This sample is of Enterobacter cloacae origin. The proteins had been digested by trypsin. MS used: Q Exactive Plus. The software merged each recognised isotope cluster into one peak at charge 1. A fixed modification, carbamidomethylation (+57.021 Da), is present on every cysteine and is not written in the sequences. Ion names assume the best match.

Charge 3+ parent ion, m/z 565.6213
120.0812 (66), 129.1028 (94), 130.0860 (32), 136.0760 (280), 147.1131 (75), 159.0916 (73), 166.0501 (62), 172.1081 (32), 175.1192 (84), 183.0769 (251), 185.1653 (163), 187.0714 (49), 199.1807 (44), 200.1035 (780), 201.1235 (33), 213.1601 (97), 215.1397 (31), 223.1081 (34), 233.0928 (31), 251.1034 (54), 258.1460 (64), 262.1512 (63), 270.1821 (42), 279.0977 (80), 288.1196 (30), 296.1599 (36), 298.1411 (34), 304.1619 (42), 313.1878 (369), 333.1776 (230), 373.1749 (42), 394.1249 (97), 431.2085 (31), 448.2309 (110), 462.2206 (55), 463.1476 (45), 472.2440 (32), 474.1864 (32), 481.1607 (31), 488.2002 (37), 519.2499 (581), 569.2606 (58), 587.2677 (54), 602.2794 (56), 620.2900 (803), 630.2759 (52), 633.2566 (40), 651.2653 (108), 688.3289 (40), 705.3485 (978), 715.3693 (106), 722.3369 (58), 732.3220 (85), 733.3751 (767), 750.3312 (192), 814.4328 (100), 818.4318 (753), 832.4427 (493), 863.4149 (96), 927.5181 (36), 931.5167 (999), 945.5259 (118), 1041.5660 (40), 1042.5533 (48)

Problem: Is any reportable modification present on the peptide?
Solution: Modifications to report: none.

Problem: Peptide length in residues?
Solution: The peptide has 16 residues.

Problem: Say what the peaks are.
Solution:
ion	m/z
y1 +K	147.11
y3 +GE	333.18
y4 +E	462.22
y6 +TG	620.29
y7 +L	733.38
y8 +V	832.44
y9 +I	945.53
b2 +YD	279.10
b3 +D	394.12
b4 +S	481.16
b6 +IG	651.27
b7 +V	750.33
b8 +I	863.41
y1-H2O	129.10
y1-NH3	130.09
y2-H2O	258.15
y6-H2O	602.28
y7-H2O	715.37
y8-H2O	814.43
y9-H2O	927.52
b4-H2O	463.15
b6-H2O	633.26
b7-H2O	732.32
a2	251.10
a7	722.34
internal VI-CO	185.17
internal GE	187.07
internal SI	201.12
internal VI	213.16
internal LT	215.14
internal IGV	270.18
internal TGE	288.12
internal DSIG	373.17
imm. Y	136.08

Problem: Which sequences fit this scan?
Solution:
- YDDSIGVIVLTGEGEK (confident)

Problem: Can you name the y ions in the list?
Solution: y1, y3, y4, y6, y7, y8 and y9.

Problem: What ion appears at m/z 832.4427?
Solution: mz=832.4427; ion=y8; description=the last 8 residues (VLTGEGEK), charge 1+

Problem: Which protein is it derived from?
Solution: 1,4-dihydroxy-2-naphthoyl-CoA synthase (menB, A0A7H8UEQ3), residues 65 to 80.

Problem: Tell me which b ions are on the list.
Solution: b2, b3, b4, b6, b7 and b8.